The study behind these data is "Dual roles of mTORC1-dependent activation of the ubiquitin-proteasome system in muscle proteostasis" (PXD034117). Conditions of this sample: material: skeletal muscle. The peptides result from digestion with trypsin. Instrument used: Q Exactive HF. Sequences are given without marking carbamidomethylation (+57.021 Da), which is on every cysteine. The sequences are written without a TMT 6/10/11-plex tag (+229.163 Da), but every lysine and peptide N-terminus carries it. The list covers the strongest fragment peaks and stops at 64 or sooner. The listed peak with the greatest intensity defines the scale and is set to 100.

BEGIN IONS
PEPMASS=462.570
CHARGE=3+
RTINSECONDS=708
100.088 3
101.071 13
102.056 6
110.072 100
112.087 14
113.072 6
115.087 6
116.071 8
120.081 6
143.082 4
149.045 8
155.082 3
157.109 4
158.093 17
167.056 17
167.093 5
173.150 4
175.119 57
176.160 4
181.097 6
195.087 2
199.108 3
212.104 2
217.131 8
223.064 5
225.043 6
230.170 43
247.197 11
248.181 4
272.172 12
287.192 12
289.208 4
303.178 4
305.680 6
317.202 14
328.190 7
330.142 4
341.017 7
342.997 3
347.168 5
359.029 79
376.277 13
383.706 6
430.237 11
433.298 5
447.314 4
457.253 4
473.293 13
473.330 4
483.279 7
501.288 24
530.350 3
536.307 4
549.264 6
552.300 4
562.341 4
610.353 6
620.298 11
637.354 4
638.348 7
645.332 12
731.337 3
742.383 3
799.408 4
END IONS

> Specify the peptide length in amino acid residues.
Residue count: 11.

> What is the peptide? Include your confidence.
SPSHQATTGDR, 90%

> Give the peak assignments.
* 175.119 = y1 +R
* 347.168 = y3 +GD
* 549.264 = y5 +TT
* 620.298 = y6 +A
* 317.202 = b1 +S
* 501.288 = b3 +PS
* 638.348 = b4 +H
* 383.706 = b5²⁺ +Q
* 157.109 = y1-H2O
* 158.093 = y1-NH3
* 330.142 = y3-NH3
* 731.337 = y7-NH3
* 483.279 = b3-H2O
* 289.208 = a1
* 473.293 = a3
* 610.353 = a4
* 101.071 = Imm-Q
* 110.072 = Imm-H
* 112.087 = Imm-R-NH3
* 230.170 = whole tag

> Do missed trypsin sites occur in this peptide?
No site was missed.

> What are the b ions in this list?
b1, b3, b4 and b5.